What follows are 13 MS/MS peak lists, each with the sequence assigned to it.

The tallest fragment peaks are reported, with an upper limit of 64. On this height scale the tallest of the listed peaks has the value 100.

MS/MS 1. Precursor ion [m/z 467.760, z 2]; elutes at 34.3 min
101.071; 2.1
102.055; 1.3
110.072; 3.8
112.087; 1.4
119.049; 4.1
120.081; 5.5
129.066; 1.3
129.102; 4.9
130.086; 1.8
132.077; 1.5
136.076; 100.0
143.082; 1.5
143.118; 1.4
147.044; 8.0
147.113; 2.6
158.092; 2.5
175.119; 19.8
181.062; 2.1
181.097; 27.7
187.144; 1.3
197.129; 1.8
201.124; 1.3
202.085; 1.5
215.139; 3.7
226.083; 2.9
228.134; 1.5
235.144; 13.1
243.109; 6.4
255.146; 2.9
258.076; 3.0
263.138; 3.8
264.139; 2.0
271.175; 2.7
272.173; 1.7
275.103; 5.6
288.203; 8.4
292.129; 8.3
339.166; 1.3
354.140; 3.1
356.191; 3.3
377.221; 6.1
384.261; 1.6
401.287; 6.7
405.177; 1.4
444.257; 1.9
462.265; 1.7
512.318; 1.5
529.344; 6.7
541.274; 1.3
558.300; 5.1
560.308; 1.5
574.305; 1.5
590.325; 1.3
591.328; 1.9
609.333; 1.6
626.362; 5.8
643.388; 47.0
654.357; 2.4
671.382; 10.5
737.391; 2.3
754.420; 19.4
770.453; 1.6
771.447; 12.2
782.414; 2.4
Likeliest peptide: YQNQLLR (99%)
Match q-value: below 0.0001; Taxon: Drosophila melanogaster; Order taken from the database: none
Marked peaks: 101.071 imm. Q | 112.087 imm. R-NH3 | 136.076 imm. Y | 158.092 y1-NH3 | 175.119 y1 | 243.109 int(QN) | 271.175 y2-NH3 | 275.103 b2-NH3 | 288.203 y2 | 292.129 b2 | 356.191 int(NQL) | 384.261 y3-NH3 | 401.287 y3 | 512.318 y4-NH3 | 529.344 y4 | 626.362 y5-NH3 | 643.388 y5 | 754.420 y6-NH3 | 771.447 y6

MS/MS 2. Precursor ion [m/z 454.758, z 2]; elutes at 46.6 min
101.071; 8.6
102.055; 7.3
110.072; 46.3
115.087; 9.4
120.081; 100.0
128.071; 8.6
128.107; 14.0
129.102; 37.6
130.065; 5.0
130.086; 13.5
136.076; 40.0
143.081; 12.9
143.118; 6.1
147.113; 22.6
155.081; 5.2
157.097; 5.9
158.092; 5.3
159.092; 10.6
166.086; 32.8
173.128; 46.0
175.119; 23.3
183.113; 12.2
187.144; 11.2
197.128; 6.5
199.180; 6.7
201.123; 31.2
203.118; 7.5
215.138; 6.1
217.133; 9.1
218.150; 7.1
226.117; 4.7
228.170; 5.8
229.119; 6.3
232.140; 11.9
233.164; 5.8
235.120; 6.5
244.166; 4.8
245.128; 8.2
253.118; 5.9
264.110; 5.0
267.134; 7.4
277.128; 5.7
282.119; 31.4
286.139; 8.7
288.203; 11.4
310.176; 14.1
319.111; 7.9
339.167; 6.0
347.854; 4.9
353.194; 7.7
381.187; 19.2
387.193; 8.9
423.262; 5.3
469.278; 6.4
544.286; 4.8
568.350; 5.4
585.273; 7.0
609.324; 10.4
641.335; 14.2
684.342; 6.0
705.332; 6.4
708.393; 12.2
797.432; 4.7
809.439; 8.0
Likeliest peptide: VTVADIYK (99%)
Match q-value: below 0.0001; Taxon: Drosophila melanogaster; Order taken from the database: A4-D5
Marked peaks: 129.102 y1-H2O | 130.086 y1-NH3 | 136.076 imm. Y | 147.113 y1 | 173.128 a2 | 183.113 b2-H2O | 201.123 b2 | 286.139 int(VAD) | 310.176 y2 | 423.262 y3 | 609.324 y5 | 708.393 y6 | 809.439 y7

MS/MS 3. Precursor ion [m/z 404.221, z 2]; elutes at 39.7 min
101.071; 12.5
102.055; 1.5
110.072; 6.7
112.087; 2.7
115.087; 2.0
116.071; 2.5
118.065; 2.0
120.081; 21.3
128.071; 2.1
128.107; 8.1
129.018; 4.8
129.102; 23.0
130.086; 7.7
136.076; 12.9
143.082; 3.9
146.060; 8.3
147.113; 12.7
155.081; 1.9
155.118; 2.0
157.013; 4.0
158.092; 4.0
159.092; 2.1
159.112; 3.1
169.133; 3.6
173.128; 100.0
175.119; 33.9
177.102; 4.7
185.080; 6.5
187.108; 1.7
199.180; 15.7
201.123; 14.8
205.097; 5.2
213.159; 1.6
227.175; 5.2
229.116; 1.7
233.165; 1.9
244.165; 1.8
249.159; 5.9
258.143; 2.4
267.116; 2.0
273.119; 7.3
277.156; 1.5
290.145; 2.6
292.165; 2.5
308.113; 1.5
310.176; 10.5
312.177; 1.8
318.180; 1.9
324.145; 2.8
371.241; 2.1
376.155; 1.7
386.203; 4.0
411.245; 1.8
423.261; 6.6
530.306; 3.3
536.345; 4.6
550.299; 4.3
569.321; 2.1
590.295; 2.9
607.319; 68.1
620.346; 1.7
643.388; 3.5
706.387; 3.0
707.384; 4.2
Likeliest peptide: TVGFIDR (99%)
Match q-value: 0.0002; Taxon: Drosophila melanogaster; Order taken from the database: F4-I5
Marked peaks: 112.087 imm. R-NH3 | 120.081 imm. F | 158.092 y1-NH3 | 173.128 a2 | 175.119 y1 | 177.102 int(GF-CO) | 201.123 b2 | 205.097 int(GF) | 229.116 int(ID) | 258.143 b3 | 273.119 y2-NH3 | 290.145 y2 | 318.180 int(GFI) | 386.203 y3-NH3 | 550.299 y4 | 590.295 y5-NH3 | 607.319 y5 | 706.387 y6

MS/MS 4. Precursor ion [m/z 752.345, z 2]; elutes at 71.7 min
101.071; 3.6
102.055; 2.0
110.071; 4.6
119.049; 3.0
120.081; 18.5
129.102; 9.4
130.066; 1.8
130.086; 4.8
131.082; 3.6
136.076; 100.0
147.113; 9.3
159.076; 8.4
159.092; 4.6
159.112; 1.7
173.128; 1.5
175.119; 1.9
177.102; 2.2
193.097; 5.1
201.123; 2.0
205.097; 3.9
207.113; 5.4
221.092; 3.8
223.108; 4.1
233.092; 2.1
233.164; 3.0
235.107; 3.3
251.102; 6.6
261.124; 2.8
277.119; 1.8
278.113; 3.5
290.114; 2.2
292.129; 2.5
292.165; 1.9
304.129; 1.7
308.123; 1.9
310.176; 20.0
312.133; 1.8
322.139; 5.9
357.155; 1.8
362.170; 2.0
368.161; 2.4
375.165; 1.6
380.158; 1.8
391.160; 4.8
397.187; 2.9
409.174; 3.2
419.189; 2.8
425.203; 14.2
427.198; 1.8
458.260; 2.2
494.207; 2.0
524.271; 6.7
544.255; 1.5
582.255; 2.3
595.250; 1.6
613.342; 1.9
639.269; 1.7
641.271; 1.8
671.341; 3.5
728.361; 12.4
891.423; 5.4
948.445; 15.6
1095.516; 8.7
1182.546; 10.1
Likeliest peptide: TGYSFGYGFVDYK (99%)
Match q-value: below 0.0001; Taxon: Drosophila melanogaster; Order taken from the database: T1-G2
Marked peaks: 120.081 imm. F | 129.102 y1-H2O | 130.086 y1-NH3 | 131.082 a2 | 136.076 imm. Y | 147.113 y1 | 159.076 b2 | 177.102 int(FG-CO) | 193.097 int(GY-CO) | 205.097 int(FG) | 207.113 int(SF-CO) | 221.092 int(GY) | 223.108 int(YS-CO) | 233.092 int(YS-H2O) | 235.107 int(SF) | 251.102 int(YS) | 278.113 int(GYG) | 290.114 int(GYS-H2O) | 292.129 int(SFG) | 292.165 y2-H2O | 304.129 b3-H2O | 308.123 int(GYS) | 310.176 y2 | 322.139 b3 | 362.170 int(FVD) | 368.161 int(FGY) | 391.160 b4-H2O | 409.174 b4 | 419.189 int(GFVD) | 425.203 y3 | 524.271 y4 | 595.250 b6-H2O | 671.341 y5 | 728.361 y6 | 891.423 y7 | 948.445 y8 | 1095.516 y9 | 1182.546 y10

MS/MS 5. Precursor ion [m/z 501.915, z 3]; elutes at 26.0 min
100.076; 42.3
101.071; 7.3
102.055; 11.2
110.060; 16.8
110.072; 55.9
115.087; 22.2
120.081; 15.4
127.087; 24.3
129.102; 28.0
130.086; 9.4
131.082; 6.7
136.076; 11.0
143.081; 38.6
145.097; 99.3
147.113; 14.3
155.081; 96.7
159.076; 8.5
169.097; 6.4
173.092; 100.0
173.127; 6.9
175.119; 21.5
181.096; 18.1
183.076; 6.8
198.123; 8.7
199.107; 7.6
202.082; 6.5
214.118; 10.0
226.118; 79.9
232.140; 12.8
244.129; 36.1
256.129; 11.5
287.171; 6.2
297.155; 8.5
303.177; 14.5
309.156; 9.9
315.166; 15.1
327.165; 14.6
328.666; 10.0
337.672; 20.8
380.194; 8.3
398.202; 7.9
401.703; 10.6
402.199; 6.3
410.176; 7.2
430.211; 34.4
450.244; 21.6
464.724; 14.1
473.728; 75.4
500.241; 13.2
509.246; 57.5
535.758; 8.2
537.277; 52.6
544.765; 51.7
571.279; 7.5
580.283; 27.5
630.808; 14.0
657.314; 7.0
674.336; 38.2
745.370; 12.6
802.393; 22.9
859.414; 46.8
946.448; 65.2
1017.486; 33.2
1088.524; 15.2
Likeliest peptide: ATATAAASGGAHSFAGR (99%)
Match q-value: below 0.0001; Taxon: Drosophila melanogaster; Order taken from the database: A1-T2
Marked peaks: 110.072 imm. H | 115.087 int(AA-CO) | 120.081 imm. F | 131.082 int(AS-CO) | 143.081 int(AA) | 145.097 a2 | 155.081 b2-H2O | 159.076 int(AS) | 173.092 b2 | 175.119 y1 | 202.082 int(SGG) | 214.118 int(AAA) | 226.118 b3-H2O | 232.140 y2 | 244.129 b3 | 303.177 y3 | 315.166 int(ATAA) | 327.165 b4-H2O | 328.666 y6-H2O++ | 337.672 y6++ | 398.202 b5-H2O | 401.703 y8++ | 430.211 y9++ | 450.244 y4 | 464.724 y10-H2O++ | 473.728 y10++ | 500.241 y11-H2O++ | 509.246 y11++ | 535.758 y12-H2O++ | 537.277 y5 | 544.765 y12++ | 571.279 y13-H2O++ | 580.283 y13++ | 630.808 y14++ | 657.314 y6-NH3 | 674.336 y6 | 745.370 y7 | 802.393 y8 | 859.414 y9 | 946.448 y10 | 1017.486 y11 | 1088.524 y12

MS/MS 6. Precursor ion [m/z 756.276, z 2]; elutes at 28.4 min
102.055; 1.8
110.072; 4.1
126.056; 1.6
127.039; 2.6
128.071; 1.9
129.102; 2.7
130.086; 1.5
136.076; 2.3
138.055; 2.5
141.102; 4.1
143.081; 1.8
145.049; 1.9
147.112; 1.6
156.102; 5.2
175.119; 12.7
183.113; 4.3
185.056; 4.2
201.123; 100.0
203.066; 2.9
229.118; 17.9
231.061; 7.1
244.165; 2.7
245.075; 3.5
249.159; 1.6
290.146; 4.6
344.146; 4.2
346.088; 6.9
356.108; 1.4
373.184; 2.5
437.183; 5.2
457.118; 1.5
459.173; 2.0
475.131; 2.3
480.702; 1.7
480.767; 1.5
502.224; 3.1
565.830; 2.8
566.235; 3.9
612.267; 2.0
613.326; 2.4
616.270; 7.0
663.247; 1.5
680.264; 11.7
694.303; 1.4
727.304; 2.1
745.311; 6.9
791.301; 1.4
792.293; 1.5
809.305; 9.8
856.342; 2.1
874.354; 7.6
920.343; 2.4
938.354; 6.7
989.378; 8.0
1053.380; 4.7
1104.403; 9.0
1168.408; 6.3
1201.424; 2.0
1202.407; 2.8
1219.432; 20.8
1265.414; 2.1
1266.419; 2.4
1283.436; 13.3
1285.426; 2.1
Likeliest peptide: DIDDDEENEM[Oxidation]DR (99%)
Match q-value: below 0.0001; Taxon: Drosophila melanogaster; Order taken from the database: D1-I2, N8-E9
Marked peaks: 102.055 imm. E | 175.119 y1 | 201.123 a2 | 203.066 int(DD-CO) | 229.118 b2 | 231.061 int(DD) | 245.075 int(DE) | 290.146 y2 | 344.146 b3 | 346.088 int(DDD) | 373.184 y3-CH4SO | 437.183 y3 | 459.173 b4 | 475.131 int(DDDE) | 502.224 y4-CH4SO | 616.270 y5-CH4SO | 663.247 y5-NH3 | 680.264 y5 | 745.311 y6-CH4SO | 791.301 y6-H2O | 809.305 y6 | 874.354 y7-CH4SO | 920.343 y7-H2O | 938.354 y7 | 989.378 y8-CH4SO | 1053.380 y8 | 1104.403 y9-CH4SO | 1168.408 y9 | 1219.432 y10-CH4SO | 1265.414 y10-H2O | 1266.419 y10-NH3 | 1283.436 y10

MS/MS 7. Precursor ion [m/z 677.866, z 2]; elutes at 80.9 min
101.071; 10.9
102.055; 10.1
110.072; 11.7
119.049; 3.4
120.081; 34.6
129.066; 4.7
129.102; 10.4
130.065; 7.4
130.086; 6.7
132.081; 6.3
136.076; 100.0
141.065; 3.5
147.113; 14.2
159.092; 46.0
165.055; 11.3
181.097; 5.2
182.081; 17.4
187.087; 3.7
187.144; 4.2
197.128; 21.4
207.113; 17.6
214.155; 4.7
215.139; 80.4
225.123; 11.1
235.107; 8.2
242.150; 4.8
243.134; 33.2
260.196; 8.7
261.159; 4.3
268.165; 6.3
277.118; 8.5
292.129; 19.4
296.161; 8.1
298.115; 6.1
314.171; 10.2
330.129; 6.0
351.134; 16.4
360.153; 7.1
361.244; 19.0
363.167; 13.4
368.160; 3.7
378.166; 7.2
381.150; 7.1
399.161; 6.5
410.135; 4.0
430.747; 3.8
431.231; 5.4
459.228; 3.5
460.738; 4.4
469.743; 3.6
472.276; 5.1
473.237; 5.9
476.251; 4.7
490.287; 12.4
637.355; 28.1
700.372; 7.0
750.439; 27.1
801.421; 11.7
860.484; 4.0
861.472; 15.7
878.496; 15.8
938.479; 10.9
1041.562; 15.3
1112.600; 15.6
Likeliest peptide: ELAYQIFETLK (99%)
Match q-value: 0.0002; Taxon: Drosophila melanogaster; Order taken from the database: E1-L2
Marked peaks: 101.071 imm. Q | 102.055 a1 | 120.081 imm. F | 129.102 y1-H2O | 130.086 y1-NH3 | 136.076 imm. Y | 147.113 y1 | 207.113 int(AY-CO) | 214.155 int(QI-CO) | 215.139 a2 | 225.123 b2-H2O | 235.107 int(AY) | 242.150 int(QI) | 243.134 b2 | 260.196 y2 | 261.159 int(IF) | 277.118 int(FE) | 292.129 int(YQ) | 296.161 b3-H2O | 314.171 b3 | 360.153 int(FET-H2O) | 361.244 y3 | 363.167 int(AYQ) | 378.166 int(FET) | 430.747 y7-H2O++ | 459.228 b4-H2O | 472.276 y4-H2O | 476.251 int(LAYQ) | 490.287 y4 | 637.355 y5 | 700.372 b6-H2O | 750.439 y6 | 860.484 y7-H2O | 861.472 y7-NH3 | 878.496 y7 | 1041.562 y8 | 1112.600 y9

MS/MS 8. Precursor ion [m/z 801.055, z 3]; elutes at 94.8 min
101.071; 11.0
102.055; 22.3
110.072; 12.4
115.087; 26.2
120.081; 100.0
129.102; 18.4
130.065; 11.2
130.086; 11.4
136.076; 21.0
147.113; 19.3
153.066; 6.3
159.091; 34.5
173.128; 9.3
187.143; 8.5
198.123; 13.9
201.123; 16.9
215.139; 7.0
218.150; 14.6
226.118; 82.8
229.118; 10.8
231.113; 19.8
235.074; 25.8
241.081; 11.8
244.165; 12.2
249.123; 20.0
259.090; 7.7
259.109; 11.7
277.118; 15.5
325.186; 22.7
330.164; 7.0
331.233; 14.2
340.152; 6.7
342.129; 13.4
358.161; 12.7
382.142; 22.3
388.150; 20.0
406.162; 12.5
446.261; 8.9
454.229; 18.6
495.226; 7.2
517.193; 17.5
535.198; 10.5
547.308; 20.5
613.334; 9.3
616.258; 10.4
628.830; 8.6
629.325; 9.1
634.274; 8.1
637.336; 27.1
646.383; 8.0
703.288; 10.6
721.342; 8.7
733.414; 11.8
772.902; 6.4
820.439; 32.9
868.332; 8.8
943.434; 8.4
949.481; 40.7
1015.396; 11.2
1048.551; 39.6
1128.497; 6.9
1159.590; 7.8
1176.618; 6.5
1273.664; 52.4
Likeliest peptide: EFEEVSM[Oxidation]FLPQVESSVTDLAK (99%)
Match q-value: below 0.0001; Taxon: Drosophila melanogaster; Order taken from the database: E1-F2, S6-M7
Marked peaks: 101.071 imm. Q | 102.055 a1 | 120.081 imm. F | 129.102 y1-H2O | 130.086 y1-NH3 | 147.113 y1 | 198.123 int(PQ-CO) | 201.123 y2-NH3 | 218.150 y2 | 226.118 int(PQ) | 229.118 int(EV) | 235.074 int(SM[Oxidation]) | 249.123 a2 | 259.109 b2-H2O | 277.118 b2 | 325.186 int(PQV) | 330.164 int(TDL) | 331.233 y3 | 340.152 int(EEV-H2O) | 358.161 int(EEV) | 382.142 int(SM[Oxidation]F) | 388.150 b3-H2O | 406.162 b3 | 446.261 y4 | 454.229 int(PQVE) | 495.226 int(SM[Oxidation]FL) | 517.193 b4-H2O | 535.198 b4 | 547.308 y5 | 616.258 b5-H2O | 628.830 y12-NH3++ | 634.274 b5 | 637.336 y12++ | 646.383 y6 | 703.288 b6-H2O | 733.414 y7 | 820.439 y8 | 868.332 b7 | 949.481 y9 | 1015.396 b8 | 1048.551 y10 | 1128.497 b9 | 1159.590 y11-NH3 | 1176.618 y11 | 1273.664 y12

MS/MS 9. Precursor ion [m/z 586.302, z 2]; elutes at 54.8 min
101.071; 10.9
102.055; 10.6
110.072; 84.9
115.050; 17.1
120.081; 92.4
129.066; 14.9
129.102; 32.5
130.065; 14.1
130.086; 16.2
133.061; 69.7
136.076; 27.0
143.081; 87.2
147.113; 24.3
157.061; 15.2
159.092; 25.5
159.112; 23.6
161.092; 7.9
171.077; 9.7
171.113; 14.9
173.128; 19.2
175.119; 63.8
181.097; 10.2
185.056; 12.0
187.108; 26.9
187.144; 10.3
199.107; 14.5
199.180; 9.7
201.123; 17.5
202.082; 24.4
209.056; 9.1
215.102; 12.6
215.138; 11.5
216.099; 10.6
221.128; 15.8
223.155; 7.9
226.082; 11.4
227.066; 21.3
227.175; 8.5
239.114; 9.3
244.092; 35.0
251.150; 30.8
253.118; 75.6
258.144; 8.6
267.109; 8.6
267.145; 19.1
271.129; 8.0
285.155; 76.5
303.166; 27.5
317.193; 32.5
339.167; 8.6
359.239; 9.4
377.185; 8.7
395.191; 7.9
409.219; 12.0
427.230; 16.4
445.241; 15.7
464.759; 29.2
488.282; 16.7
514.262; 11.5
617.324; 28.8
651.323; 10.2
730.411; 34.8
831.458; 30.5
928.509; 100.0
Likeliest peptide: DQPTLEEALR (99%)
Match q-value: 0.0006; Taxon: Drosophila melanogaster; Order taken from the database: D1-Q2, A8-L9
Marked peaks: 101.071 imm. Q | 102.055 imm. E | 175.119 y1 | 216.099 a2 | 226.082 b2-H2O | 227.066 b2-NH3 | 244.092 b2 | 359.239 y3 | 464.759 y8++ | 488.282 y4 | 617.324 y5 | 730.411 y6 | 831.458 y7 | 928.509 y8

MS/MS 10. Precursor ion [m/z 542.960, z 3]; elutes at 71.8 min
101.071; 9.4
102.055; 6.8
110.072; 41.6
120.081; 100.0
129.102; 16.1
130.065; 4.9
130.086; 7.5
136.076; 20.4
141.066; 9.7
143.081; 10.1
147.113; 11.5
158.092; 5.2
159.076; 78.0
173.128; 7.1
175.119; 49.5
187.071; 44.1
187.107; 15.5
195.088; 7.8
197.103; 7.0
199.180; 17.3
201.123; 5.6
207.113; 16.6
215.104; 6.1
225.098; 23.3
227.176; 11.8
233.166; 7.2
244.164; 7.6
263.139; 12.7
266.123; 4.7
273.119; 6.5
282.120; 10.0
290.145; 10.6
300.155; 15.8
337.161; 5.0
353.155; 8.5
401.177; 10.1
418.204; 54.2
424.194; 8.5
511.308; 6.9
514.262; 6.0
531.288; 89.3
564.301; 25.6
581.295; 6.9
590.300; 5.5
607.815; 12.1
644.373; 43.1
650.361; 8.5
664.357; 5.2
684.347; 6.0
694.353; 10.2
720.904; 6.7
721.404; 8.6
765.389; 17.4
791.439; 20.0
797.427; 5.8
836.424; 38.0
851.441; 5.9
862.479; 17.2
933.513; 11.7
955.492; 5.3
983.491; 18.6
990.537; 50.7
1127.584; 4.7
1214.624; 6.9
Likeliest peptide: DALISHGAAFLLQDR (99%)
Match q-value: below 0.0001; Taxon: Drosophila melanogaster; Order taken from the database: D1-A2
Marked peaks: 101.071 imm. Q | 110.072 imm. H | 120.081 imm. F | 143.081 int(AA) | 158.092 y1-NH3 | 159.076 a2 | 173.128 int(IS-CO) | 175.119 y1 | 187.071 b2 | 195.088 int(HG) | 197.103 int(SH-CO) | 199.180 int(LI-CO) | 201.123 int(IS) | 225.098 int(SH) | 227.176 int(LI) | 266.123 int(HGA) | 273.119 y2-NH3 | 282.120 int(SHG) | 290.145 y2 | 300.155 b3 | 337.161 int(HGAA) | 353.155 int(SHGA) | 401.177 y3-NH3 | 418.204 y3 | 514.262 y4-NH3 | 531.288 y4 | 564.301 y10++ | 607.815 y11++ | 644.373 y5 | 664.357 y12++ | 694.353 b7 | 720.904 y13++ | 721.404 y13++ isotope | 765.389 b8 | 791.439 y6 | 836.424 b9 | 862.479 y7 | 933.513 y8 | 983.491 b10 | 990.537 y9 | 1127.584 y10 | 1214.624 y11

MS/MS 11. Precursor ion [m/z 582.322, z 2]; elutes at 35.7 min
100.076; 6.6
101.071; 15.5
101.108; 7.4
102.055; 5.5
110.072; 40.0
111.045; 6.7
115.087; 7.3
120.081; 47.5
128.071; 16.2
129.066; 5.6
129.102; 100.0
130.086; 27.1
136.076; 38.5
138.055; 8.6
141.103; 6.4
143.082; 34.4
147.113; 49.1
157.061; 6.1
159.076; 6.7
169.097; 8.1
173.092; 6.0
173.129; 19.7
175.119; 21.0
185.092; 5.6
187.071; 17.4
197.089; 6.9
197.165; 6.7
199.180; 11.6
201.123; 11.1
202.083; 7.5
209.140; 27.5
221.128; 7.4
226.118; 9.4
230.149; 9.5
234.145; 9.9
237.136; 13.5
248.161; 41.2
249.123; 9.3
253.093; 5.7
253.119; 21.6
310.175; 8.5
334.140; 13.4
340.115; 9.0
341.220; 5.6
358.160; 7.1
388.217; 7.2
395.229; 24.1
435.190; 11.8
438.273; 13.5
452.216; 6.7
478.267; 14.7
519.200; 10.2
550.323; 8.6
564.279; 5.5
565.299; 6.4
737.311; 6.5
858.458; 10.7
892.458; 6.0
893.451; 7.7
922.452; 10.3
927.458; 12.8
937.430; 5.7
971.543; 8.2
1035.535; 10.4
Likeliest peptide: KLDEIIM[Oxidation]ASK (90%)
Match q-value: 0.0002; Order taken from the database: D3-I5, M7-A8
Marked peaks: 101.108 a1 | 102.055 imm. E | 129.102 y1-H2O | 130.086 y1-NH3 | 147.113 y1 | 234.145 y2 | 388.217 y4-CH4SO | 435.190 y4-NH3 | 452.216 y4 | 550.323 p-CH4SO++ | 565.299 y5 | 858.458 y8-CH4SO | 922.452 y8 | 971.543 y9-CH4SO | 1035.535 y9

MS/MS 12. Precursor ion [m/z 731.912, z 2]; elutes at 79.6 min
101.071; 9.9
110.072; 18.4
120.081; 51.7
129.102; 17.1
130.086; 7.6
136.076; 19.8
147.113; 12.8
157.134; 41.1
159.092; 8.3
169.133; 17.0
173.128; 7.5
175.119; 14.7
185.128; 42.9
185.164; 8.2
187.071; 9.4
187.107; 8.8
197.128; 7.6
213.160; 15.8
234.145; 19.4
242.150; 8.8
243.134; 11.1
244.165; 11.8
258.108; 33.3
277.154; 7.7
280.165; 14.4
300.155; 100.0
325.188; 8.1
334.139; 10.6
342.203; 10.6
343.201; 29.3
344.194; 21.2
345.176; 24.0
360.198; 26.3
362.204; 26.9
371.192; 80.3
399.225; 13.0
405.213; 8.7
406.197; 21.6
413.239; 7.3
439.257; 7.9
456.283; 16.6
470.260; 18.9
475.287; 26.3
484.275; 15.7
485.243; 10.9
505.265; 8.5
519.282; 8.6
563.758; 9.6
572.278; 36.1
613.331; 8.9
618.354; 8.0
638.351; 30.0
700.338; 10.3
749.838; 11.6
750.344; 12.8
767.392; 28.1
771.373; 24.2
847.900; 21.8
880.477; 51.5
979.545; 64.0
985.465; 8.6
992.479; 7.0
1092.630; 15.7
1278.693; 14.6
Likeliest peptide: IADAIVLEYLQSK (99%)
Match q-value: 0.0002; Taxon: Drosophila melanogaster; Order taken from the database: I1-A2
Marked peaks: 101.071 imm. Q | 129.102 y1-H2O | 130.086 y1-NH3 | 136.076 imm. Y | 147.113 y1 | 157.134 a2 | 185.128 b2 | 185.164 int(IV-CO) | 187.071 int(AD) | 213.160 int(IV) | 234.145 y2 | 242.150 int(LQ) | 243.134 int(LE) | 258.108 int(ADA) | 277.154 int(YL) | 300.155 b3 | 342.203 int(VLE) | 344.194 y3-H2O | 345.176 y3-NH3 | 362.204 y3 | 371.192 b4 | 399.225 int(DAIV) | 405.213 int(YLQ) | 406.197 int(LEY) | 456.283 a5 | 475.287 y4 | 484.275 b5 | 505.265 int(VLEY) | 519.282 int(LEYL) | 638.351 y5 | 767.392 y6 | 880.477 y7 | 979.545 y8 | 1092.630 y9 | 1278.693 y11

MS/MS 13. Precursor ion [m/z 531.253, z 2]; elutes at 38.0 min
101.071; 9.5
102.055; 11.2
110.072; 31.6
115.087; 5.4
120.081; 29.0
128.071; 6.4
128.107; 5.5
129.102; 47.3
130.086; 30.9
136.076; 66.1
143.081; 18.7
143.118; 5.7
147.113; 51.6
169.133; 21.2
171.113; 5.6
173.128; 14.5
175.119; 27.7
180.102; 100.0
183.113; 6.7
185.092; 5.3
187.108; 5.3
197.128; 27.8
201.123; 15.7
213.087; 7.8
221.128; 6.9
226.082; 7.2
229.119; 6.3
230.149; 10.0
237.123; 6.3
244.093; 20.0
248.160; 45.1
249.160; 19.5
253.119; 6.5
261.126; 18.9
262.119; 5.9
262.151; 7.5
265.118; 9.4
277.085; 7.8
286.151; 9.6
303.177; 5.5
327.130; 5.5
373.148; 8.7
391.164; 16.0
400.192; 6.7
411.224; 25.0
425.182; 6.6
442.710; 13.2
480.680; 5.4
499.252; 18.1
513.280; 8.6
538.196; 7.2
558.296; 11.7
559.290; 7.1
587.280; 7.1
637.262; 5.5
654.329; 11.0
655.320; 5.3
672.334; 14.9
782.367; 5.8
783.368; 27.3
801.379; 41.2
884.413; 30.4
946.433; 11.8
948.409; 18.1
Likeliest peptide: LM[Oxidation]ENFYTK (99%)
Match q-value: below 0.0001; Order taken from the database: none
Marked peaks: 102.055 imm. E | 120.081 imm. F | 129.102 y1-H2O | 130.086 y1-NH3 | 136.076 imm. Y | 147.113 y1 | 197.128 b2-CH4SO | 230.149 y2-H2O | 248.160 y2 | 261.126 b2 | 411.224 y3 | 425.182 int(NFY) | 499.252 p-CH4SO++ | 538.196 int(M[Oxidation]ENF) | 558.296 y4 | 587.280 b5-CH4SO | 654.329 y5-H2O | 672.334 y5 | 783.368 y6-H2O | 801.379 y6 | 884.413 y7-CH4SO | 948.409 y7

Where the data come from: Sample organism: Drosophila melanogaster. The peptides result from digestion with trypsin. Instrument: Q Exactive; fragmentation: HCD.